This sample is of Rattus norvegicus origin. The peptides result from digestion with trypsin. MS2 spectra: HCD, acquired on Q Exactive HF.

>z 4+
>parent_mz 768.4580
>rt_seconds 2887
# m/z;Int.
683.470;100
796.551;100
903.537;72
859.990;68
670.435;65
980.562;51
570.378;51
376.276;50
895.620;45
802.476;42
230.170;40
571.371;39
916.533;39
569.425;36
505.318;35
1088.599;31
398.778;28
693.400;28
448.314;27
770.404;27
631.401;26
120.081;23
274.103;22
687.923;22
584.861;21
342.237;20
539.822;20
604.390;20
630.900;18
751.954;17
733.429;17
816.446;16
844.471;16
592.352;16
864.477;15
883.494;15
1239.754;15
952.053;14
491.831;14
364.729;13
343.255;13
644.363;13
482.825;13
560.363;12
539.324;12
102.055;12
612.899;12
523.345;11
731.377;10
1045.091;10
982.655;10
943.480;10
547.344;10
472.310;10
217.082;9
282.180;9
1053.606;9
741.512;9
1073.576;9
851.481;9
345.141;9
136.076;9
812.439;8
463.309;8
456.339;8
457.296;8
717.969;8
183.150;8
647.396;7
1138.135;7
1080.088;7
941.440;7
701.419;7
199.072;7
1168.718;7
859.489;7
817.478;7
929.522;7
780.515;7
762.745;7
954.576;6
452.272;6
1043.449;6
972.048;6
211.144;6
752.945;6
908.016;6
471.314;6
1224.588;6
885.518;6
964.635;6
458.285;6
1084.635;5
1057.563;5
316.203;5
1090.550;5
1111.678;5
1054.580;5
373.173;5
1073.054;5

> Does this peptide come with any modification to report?
Yes, as follows: a TMT 6/10/11-plex tag on the N-terminus, a TMT 6/10/11-plex tag on K16 and a TMT 6/10/11-plex tag on K22.

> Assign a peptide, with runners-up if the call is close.
#1 [+229.1629]-LNIIIVSEGAIDTQNK[+229.1629]PITSEK[+229.1629]	very strong

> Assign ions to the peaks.
102.055 imm E; 183.150 int(PI-28); 199.072 int(SE-18); 211.144 int(PI); 217.082 int(SE); 230.170 intact tag; 274.103 int(SEG); 343.255 b1; 345.141 int(DTQ); 373.173 int(VSEG); 376.276 y1; 452.272 y6^2+; 457.296 b2; 472.310 int(NK[+229.1629]); 505.318 y2; 570.378 b3; 592.352 y3; 630.900 y7^2+; 631.401 y7^2+ isotope; 683.470 b4; 687.923 y8^2+; 693.400 y4; 701.419 int(TQNK[+229.1629]); 751.954 y9^2+; 796.551 b5; 802.476 y10^2+; 851.481 y11-17^2+; 859.990 y11^2+; 895.620 b6; 903.537 y6; 908.016 y12-17^2+; 916.533 y12^2+; 952.053 y13^2+; 964.635 b7-18; 972.048 y14-17^2+; 980.562 y14^2+; 982.655 b7; 1045.091 y15^2+; 1080.088 y16-17^2+; 1084.635 b16^2+; 1088.599 y16^2+; 1138.135 y17^2+; 1168.718 b9; 1239.754 b10

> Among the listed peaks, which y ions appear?
y1, y2, y3, y4, y6, y7, y8, y9, y10, y11, y12, y13, y14, y15, y16 and y17.

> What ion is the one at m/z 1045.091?
The ion observed at m/z 1045.091 is y15^2+. It represents the last 15 residues (EGAIDTQNKPITSEK), charge 2+.

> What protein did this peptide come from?
ATP-dependent 6-phosphofructokinase, platelet type (Pfkp, P47860), residues 266 to 287.

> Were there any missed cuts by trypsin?
Count: 0.